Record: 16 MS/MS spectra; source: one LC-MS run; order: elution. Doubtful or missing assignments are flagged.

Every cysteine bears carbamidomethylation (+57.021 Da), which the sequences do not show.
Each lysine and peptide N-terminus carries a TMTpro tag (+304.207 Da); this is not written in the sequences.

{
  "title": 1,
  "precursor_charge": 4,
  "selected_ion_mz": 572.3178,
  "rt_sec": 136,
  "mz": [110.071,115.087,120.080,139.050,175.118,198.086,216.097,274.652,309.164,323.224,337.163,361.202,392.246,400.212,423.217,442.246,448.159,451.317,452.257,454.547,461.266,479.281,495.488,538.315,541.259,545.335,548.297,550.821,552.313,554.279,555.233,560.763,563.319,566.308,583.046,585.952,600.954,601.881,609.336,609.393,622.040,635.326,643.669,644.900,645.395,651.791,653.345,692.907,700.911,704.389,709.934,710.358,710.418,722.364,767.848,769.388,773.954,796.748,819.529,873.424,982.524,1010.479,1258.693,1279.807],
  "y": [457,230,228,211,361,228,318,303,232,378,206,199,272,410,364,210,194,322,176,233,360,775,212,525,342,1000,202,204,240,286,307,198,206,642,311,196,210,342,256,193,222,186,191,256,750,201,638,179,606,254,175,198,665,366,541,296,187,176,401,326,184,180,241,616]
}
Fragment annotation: 392.246 [b1+], 451.317 [y1+], 461.266 [b2-H2O+], 479.281 [b2+], 538.315 [a3+], 545.335 [y7++], 548.297 [b3-H2O+], 566.308 [b3+], 601.881 [y8++], 609.393 [y3+], 635.326 [b4-H2O+], 645.395 [y9++], 653.345 [b4+], 700.911 [y10-H2O++], 722.364 [b5-H2O+], 773.954 [y11++], 819.529 [y5+]
First choice: SSSSSQESLNRPLSAK, 99%
Error: -2.2 ppm | Bonds covered: 11 of 15 | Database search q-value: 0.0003 | Order not shown by the fragments: Q6-E7, N10-R11, P12-L13, S14-A15

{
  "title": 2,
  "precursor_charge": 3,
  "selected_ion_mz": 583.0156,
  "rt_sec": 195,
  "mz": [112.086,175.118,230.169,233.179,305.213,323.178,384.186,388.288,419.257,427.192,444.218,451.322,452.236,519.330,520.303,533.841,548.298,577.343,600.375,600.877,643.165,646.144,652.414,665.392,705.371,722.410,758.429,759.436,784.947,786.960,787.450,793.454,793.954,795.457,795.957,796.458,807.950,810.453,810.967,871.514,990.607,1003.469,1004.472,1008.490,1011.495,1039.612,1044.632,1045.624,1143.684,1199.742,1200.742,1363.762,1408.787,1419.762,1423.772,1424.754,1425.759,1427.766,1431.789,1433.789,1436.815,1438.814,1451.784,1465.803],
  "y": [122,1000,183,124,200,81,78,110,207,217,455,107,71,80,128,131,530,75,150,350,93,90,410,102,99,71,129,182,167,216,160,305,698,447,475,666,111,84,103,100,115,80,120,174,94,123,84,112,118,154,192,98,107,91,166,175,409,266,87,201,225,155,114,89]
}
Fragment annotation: 112.086 [immonium R-NH3], 175.118 [y1+], 305.213 [cleaved tag], 419.257 [b1+], 427.192 [y4-NH3+], 444.218 [y4+], 520.303 [a2+], 548.298 [b2+], 577.343 [parent-NH3+++], 600.375 [y8++], 652.414 [b6++], 758.429 [b4+], 786.960 [b9++], 871.514 [b5+], 1199.742 [y8+], 1200.742 [y8+ isotope]
First choice: NEPLLKPGDR, 99%
Error: -2.0 ppm | Bonds covered: 6 of 9 | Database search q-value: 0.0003 | Order not shown by the fragments: P3-L4, P7-D9

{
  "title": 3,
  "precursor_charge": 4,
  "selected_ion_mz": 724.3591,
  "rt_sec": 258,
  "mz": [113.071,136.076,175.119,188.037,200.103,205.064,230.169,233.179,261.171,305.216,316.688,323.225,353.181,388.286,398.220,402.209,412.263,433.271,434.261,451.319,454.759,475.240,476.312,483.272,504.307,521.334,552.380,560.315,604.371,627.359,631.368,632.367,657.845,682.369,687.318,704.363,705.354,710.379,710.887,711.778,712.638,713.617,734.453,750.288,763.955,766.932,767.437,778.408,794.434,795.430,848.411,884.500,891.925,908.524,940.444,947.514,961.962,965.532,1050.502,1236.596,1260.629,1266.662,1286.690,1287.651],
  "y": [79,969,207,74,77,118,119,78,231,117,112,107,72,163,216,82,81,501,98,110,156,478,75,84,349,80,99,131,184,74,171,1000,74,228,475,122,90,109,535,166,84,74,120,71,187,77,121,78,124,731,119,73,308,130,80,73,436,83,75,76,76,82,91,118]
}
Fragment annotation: 136.076 [immonium Y], 175.119 [y1+], 200.103 [int AQ], 205.064 [int GM(ox)], 305.216 [cleaved tag], 433.271 [b1+], 475.240 [y3+], 476.312 [a2+], 504.307 [b2+], 560.315 [y6++], 604.371 [a3+], 632.367 [b3+], 682.369 [y8++], 687.318 [y5+], 710.887 [y9++], 734.453 [int GPFK], 767.437 [a4+], 778.408 [b4-NH3+], 795.430 [b4+], 848.411 [y11++], 891.925 [y12++], 908.524 [b5+], 947.514 [b6-H2O+], 965.532 [b6+], 1050.502 [y15++]
First choice: QAQYLGM(ox)SCDGPFKPDHYR, 99%
Error: -2.2 ppm | Bonds covered: 14 of 18 | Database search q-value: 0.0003 | Order not shown by the fragments: C9-D10, P12-F13, P15-D16, H17-Y18

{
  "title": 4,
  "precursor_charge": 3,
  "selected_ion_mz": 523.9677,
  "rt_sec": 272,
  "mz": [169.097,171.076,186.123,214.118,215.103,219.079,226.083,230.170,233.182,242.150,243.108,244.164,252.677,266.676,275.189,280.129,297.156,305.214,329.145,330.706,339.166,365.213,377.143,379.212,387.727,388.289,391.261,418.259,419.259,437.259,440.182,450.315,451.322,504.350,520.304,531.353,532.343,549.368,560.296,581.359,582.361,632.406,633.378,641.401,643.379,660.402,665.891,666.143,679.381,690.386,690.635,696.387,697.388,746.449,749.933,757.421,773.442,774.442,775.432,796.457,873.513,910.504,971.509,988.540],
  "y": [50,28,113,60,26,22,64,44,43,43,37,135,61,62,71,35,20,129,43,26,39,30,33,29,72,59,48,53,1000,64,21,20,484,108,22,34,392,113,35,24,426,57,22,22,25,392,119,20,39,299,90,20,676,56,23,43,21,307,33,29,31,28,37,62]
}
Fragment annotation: 186.123 [int NV-CO], 214.118 [int NV], 215.103 [int VD], 242.150 [int LQ], 243.108 [int QN], 305.214 [cleaved tag], 329.145 [int NVD], 391.261 [a1+], 419.259 [b1+], 451.322 [y1+], 504.350 [a2+], 532.343 [b2+], 582.361 [y2+], 632.406 [a3+], 643.379 [b3-NH3+], 660.402 [b3+], 679.381 [y3-H2O+], 697.388 [y3+], 746.449 [a4+], 757.421 [b4-NH3+], 774.442 [b4+], 796.457 [y4+], 873.513 [b5+], 910.504 [y5+], 971.509 [b6-NH3+], 988.540 [b6+]
First choice: NLQNVDMK, 99%
Error: -1.8 ppm | Bonds covered: 7 of 7 | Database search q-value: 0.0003 | Order not shown by the fragments: none

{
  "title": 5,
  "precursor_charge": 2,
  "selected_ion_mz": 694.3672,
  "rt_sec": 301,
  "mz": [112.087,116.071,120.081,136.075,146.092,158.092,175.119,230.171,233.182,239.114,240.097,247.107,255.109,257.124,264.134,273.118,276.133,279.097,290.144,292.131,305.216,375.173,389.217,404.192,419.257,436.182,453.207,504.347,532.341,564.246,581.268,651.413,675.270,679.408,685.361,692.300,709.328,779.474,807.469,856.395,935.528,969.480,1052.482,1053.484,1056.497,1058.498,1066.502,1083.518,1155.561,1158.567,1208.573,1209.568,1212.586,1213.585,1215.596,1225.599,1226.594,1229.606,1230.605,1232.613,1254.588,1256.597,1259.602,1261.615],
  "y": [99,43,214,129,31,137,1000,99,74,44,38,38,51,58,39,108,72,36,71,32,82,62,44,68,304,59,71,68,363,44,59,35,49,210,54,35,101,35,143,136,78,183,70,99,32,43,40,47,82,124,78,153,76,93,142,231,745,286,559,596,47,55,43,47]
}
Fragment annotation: 112.087 [immonium R-NH3], 120.081 [immonium F], 136.075 [immonium Y], 158.092 [y1-NH3+], 175.119 [y1+], 257.124 [int QQ], 264.134 [int QY-CO], 273.118 [y2-NH3+], 276.133 [int FQ], 279.097 [int YD], 290.144 [y2+], 292.131 [int QY], 305.216 [cleaved tag], 389.217 [int LFQ], 404.192 [int FQQ], 419.257 [b1+], 436.182 [y3-NH3+], 453.207 [y3+], 504.347 [a2+], 532.341 [b2+], 564.246 [y4-NH3+], 581.268 [y4+], 651.413 [a3+], 679.408 [b3+], 685.361 [parent-H2O++], 692.300 [y5-NH3+], 709.328 [y5+], 779.474 [a4+], 807.469 [b4+], 856.395 [y6+], 935.528 [b5+], 969.480 [y7+]
First choice: NLFQQYDR, 99%
Error: -1.3 ppm | Bonds covered: 7 of 7 | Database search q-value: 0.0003 | Order not shown by the fragments: none

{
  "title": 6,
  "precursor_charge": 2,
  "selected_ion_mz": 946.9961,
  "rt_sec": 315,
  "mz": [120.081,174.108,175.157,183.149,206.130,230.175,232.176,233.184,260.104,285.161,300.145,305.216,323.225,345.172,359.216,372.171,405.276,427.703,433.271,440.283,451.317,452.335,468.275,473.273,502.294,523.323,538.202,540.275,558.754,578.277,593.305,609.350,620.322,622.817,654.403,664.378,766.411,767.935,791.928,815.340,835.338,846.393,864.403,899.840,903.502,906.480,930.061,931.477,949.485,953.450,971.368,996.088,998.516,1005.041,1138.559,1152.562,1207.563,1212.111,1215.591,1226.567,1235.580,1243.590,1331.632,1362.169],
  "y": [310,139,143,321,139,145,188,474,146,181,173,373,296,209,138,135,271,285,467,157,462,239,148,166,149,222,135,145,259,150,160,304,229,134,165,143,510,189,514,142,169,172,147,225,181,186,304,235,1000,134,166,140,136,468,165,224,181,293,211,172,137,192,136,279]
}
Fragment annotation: 305.216 [cleaved tag], 405.276 [a1+], 433.271 [b1+], 451.317 [y1+], 593.305 [b2+], 664.378 [a3+], 953.450 [b5-NH3+], 1226.567 [b7-NH3+], 1243.590 [b7+]
First choice: QCVYDLCAQK, 90%
Error: -0.3 ppm | Bonds covered: 4 of 9 | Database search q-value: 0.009 | Order not shown by the fragments: V3-C7, A8-Q9

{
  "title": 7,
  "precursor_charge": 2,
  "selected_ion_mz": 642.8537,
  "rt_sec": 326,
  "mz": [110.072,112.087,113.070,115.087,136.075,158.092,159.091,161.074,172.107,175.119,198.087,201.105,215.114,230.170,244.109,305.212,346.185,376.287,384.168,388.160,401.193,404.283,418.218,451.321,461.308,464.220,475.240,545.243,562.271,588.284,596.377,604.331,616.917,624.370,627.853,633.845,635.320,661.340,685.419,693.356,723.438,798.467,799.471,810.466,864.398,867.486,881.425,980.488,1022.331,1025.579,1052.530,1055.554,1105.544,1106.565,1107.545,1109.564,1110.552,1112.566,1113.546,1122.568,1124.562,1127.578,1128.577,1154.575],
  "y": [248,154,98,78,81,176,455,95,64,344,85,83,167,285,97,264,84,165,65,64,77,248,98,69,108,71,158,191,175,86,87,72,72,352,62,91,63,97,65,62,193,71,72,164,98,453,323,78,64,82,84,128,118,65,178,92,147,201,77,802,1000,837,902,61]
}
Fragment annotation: 112.087 [immonium R-NH3], 136.075 [immonium Y], 158.092 [y1-NH3+], 159.091 [immonium W], 175.119 [y1+], 215.114 [y2-NH3+], 305.212 [cleaved tag], 376.287 [a1+], 388.160 [int SGWG], 401.193 [y3-NH3+], 404.283 [b1+], 418.218 [y3+], 461.308 [b2+], 475.240 [y4+], 545.243 [y5-NH3+], 562.271 [y5+], 596.377 [a3+], 624.370 [b3+], 633.845 [parent-H2O++], 661.340 [y6+], 723.438 [b4+], 810.466 [b5+], 864.398 [y8-NH3+], 867.486 [b6+], 881.425 [y8+]
First choice: VGYVSGWGR, 99%
Error: -1.4 ppm | Bonds covered: 7 of 8 | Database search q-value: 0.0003 | Order not shown by the fragments: W7-G8

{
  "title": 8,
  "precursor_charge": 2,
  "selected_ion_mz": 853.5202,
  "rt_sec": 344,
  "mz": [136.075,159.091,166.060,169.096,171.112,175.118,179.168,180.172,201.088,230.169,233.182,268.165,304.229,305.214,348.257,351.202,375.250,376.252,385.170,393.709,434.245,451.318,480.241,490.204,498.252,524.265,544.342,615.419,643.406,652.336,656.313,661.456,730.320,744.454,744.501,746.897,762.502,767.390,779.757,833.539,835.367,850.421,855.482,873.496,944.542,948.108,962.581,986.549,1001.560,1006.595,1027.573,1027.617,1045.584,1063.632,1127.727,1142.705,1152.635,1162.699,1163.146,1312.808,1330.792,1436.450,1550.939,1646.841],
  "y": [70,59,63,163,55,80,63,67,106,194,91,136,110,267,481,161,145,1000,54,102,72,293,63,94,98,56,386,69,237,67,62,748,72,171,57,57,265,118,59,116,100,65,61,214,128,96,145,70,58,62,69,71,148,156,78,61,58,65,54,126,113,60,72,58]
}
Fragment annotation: 169.096 [int PA], 171.112 [int AV], 201.088 [int EA], 268.165 [int PAV], 305.214 [cleaved tag], 348.257 [a1+], 376.252 [b1+], 451.318 [y1+], 498.252 [int PAVTE], 544.342 [b3+], 643.406 [b4+], 661.456 [y3+], 744.454 [b5+], 744.501 [y4-H2O+], 762.502 [y4+], 833.539 [y5+], 855.482 [b6-H2O+], 873.496 [b6+], 944.542 [b7+], 962.581 [y6+], 1027.573 [b8-H2O+], 1045.584 [b8+], 1063.632 [y7+], 1162.699 [y8+], 1330.792 [y10+]
First choice: APAVTEATPLK, 99%
Error: -0.7 ppm | Bonds covered: 8 of 10 | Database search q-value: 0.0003 | Order not shown by the fragments: P2-A3, P9-L10

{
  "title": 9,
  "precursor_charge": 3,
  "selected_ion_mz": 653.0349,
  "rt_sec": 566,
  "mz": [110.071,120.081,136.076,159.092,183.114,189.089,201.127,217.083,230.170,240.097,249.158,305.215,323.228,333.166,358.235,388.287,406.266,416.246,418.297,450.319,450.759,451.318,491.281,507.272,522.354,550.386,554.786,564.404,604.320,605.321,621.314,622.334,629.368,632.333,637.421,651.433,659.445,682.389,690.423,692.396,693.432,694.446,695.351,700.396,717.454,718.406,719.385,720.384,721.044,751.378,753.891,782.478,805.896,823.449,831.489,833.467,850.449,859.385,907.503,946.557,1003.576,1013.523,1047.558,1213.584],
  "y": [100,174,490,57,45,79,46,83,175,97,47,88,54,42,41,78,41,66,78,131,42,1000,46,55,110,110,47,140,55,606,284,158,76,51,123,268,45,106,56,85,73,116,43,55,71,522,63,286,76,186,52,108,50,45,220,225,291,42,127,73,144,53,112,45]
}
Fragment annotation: 305.215 [cleaved tag], 451.318 [y1+], 507.272 [b2+], 550.386 [y2+], 621.314 [b3+], 637.421 [y3+], 694.446 [y4+], 720.384 [b4+], 833.467 [b5+], 946.557 [b6+], 1003.576 [b7+]
First choice: SDNVLLGMEGSVK, 99%
Error: -0.9 ppm | Bonds covered: 10 of 12 | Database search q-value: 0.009 | Order not shown by the fragments: S1-D2, M8-E9
Probably mixed in: DANILSEQMSLK, charge 3, m/z 653.04; its peaks: 491.281 [b2+], 564.404 [y2+], 605.321 [b3+], 651.433 [y3+], 718.406 [b4+], 782.478 [y4+], 831.489 [b5+], 1047.558 [b7+]

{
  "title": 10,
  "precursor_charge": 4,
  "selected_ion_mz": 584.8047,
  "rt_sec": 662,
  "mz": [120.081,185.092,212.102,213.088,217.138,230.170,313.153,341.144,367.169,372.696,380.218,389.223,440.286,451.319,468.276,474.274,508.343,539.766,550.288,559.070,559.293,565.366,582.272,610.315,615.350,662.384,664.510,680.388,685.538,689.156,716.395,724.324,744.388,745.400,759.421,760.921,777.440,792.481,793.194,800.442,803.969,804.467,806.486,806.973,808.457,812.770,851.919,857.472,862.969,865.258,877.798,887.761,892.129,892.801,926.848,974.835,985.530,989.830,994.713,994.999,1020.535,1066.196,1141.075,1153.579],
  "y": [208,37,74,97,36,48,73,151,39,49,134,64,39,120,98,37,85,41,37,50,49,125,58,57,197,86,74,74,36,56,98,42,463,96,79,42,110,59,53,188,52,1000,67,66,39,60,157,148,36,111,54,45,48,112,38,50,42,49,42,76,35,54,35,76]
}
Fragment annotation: 120.081 [immonium F], 212.102 [int PGG], 341.144 [int PGGE], 380.218 [y5-H2O++], 389.223 [y5++], 440.286 [a1+], 451.319 [y1+], 468.276 [b1+], 508.343 [y2+], 550.288 [y9-H2O++], 559.293 [y9++], 565.366 [y3+], 615.350 [b2+], 662.384 [y4-H2O+], 680.388 [y4+], 716.395 [a3+], 744.388 [b3+], 759.421 [y5-H2O+], 777.440 [y5+], 857.472 [b4+], 985.530 [b5+], 1020.535 [y8+]
First choice: YFEIQFSPGGEPDGGK, 99%
Error: -3.6 ppm | Bonds covered: 12 of 15 | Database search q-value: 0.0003 | Order not shown by the fragments: F6-S7, G9-E11

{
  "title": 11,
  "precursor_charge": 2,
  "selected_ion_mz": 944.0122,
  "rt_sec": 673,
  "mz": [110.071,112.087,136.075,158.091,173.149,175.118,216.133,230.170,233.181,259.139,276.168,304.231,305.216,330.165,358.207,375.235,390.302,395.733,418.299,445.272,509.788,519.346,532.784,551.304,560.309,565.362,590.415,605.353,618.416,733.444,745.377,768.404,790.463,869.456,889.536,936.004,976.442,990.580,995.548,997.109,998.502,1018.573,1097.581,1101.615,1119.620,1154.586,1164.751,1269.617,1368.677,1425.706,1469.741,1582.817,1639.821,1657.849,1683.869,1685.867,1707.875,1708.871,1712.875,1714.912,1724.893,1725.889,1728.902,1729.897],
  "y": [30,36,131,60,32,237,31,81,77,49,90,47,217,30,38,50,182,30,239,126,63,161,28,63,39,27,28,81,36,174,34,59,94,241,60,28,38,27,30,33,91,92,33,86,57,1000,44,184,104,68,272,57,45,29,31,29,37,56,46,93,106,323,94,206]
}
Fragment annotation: 112.087 [immonium R-NH3], 136.075 [immonium Y], 158.091 [y1-NH3+], 175.118 [y1+], 259.139 [y2-NH3+], 276.168 [y2+], 305.216 [cleaved tag], 330.165 [int VET], 358.207 [y3-NH3+], 375.235 [y3+], 390.302 [a1+], 418.299 [b1+], 519.346 [b2+], 590.415 [a3+], 605.353 [y5+], 618.416 [b3+], 733.444 [b4+], 768.404 [y6+], 790.463 [b5+], 869.456 [y7+], 889.536 [b6+], 990.580 [a7+], 998.502 [y8+], 1018.573 [b7+], 1097.581 [y9+], 1101.615 [b8-H2O+], 1119.620 [b8+], 1154.586 [y10+], 1269.617 [y11+], 1368.677 [y12+], 1469.741 [y13+]
First choice: LTVDGVETYMVVTR, 99%
Error: -2.4 ppm | Bonds covered: 12 of 13 | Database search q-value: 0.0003 | Order not shown by the fragments: M10-V11

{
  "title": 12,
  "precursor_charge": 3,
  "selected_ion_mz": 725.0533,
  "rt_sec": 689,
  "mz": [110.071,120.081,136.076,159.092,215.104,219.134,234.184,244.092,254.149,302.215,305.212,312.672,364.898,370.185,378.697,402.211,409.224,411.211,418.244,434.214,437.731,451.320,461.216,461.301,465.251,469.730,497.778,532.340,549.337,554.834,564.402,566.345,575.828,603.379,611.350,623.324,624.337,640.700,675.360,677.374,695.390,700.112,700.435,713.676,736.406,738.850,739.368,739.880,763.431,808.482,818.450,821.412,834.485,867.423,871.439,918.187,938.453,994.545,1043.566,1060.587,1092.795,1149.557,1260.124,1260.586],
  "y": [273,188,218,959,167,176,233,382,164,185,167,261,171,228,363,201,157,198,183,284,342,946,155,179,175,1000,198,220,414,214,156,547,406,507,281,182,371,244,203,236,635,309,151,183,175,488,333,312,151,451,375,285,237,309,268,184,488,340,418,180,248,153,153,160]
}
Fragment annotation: 159.092 [immonium W], 305.212 [cleaved tag], 451.320 [y1+], 497.778 [y5++], 566.345 [y2+], 624.337 [b3+], 675.360 [b4-CH4SO+], 677.374 [y3-H2O+], 695.390 [y3+], 739.368 [b4+], 808.482 [y4+], 867.423 [b5+], 938.453 [b6+], 994.545 [y5+]
First choice: TAM(ox)DQALQWLEDK, 99%
Error: -0.1 ppm | Bonds covered: 9 of 12 | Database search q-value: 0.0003 | Order not shown by the fragments: T1-M3, L7-Q8

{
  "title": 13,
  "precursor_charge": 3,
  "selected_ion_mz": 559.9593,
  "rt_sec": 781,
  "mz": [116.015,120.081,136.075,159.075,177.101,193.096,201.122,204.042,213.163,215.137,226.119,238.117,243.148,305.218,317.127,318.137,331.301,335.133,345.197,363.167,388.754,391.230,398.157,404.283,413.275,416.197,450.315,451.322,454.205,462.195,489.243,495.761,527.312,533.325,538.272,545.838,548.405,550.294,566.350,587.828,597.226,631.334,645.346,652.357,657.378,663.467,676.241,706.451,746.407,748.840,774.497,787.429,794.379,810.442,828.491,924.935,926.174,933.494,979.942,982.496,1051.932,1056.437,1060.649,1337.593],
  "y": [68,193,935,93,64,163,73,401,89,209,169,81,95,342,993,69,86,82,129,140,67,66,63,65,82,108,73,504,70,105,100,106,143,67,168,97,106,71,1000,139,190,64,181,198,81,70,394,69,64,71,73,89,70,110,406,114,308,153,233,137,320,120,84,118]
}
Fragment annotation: no ion series assigned
First choice: no reliable match

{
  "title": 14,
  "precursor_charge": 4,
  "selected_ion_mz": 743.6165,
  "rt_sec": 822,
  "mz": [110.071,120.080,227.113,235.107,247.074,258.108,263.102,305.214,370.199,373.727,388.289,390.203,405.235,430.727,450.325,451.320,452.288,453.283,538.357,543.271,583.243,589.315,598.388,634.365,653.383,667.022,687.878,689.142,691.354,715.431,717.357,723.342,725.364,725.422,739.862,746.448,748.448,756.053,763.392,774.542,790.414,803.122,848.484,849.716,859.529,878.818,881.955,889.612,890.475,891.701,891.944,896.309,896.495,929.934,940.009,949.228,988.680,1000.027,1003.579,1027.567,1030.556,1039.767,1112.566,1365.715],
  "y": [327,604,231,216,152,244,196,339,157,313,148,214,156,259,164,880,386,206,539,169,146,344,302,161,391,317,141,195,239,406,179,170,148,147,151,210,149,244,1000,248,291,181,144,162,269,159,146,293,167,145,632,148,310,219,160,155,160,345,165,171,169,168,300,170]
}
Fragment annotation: 120.080 [immonium F], 305.214 [cleaved tag], 451.320 [y1+], 538.357 [y2+], 653.383 [y3+], 763.392 [b5+]
First choice: AGQSDPFLGM(ox)IMGLGGGM(ox)DFDSK, 25%; alternatively AGQSDPFLGMIM(ox)GLGGGM(ox)DFDSK, 20%; alternatively AGQSDPFLGM(ox)IM(ox)GLGGGMDFDSK, 10%; alternatively none of these, 45%
Too few site-determining ions to place the modification firmly.

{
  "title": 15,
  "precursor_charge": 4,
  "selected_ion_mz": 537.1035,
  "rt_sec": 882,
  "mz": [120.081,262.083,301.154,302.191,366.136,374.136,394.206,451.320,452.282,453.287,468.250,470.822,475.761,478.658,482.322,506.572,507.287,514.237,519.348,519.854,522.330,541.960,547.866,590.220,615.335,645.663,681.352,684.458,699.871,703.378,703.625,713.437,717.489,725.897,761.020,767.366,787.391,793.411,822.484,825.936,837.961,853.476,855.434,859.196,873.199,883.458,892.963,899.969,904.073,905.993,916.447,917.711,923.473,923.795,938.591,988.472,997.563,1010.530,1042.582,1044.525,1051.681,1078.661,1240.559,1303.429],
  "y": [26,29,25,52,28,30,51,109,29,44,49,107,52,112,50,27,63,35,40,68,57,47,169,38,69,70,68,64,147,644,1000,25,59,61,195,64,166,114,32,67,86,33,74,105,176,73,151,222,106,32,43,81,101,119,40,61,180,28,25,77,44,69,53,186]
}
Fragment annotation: 120.081 [immonium F], 451.320 [y1+], 452.282 [b1+], 470.822 [y3++], 478.658 [y8+++], 519.348 [y4++], 547.866 [y5++], 717.489 [y8++], 938.591 [b5+], 1051.681 [b6+]
First choice: FLFILLGPKGK, 90%
Error: -2.7 ppm | Bonds covered: 7 of 10 | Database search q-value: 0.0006 | Order not shown by the fragments: L2-F3, K9-G10

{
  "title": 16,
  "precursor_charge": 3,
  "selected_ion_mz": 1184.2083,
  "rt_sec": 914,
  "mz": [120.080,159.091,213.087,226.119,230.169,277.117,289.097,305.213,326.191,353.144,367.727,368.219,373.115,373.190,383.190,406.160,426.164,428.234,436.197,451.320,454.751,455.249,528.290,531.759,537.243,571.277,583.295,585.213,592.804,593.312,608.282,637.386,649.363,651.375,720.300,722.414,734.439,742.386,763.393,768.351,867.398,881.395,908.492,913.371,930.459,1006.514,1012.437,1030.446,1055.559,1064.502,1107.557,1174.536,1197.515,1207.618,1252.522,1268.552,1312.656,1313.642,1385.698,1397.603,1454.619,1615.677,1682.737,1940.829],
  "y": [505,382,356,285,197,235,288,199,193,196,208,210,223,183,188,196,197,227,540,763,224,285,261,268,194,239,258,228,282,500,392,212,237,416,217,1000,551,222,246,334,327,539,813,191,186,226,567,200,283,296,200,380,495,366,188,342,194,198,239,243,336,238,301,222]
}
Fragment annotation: 120.080 [immonium F], 159.091 [immonium W], 305.213 [cleaved tag], 373.115 [int CPD], 383.190 [int PDIG], 406.160 [int FEE], 436.197 [y3+], 537.243 [y4+], 608.282 [y5+], 651.375 [b3+], 722.414 [b4+], 881.395 [y7+], 908.492 [b5+], 1012.437 [y8+], 1055.559 [b6+], 1197.515 [y10+], 1268.552 [y11+], 1313.642 [b8+], 1397.603 [y12+], 1454.619 [y13+], 1682.737 [y15+]
First choice: QFAAWFEEAVQCPDIGEANAMCLATCTR, 99%
Error: -2.2 ppm | Bonds covered: 15 of 27 | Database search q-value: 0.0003 | Order not shown by the fragments: Q1-A3, A9-P13, D14-I15, N19-A20, C22-L23, C26-R28

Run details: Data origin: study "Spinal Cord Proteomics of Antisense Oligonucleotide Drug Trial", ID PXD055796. The biological source of the sample is Homo sapiens. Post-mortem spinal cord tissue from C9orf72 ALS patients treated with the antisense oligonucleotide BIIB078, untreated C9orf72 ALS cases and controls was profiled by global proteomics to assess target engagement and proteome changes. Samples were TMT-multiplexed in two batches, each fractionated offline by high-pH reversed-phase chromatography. Sample conditions: run type: fraction series; material: spinal cord tissue; extract: high-pH reversed-phase peptide fraction; fraction: 87. Protein digestion was performed with trypsin. Data were collected with HCD fragmentation on Orbitrap Astral.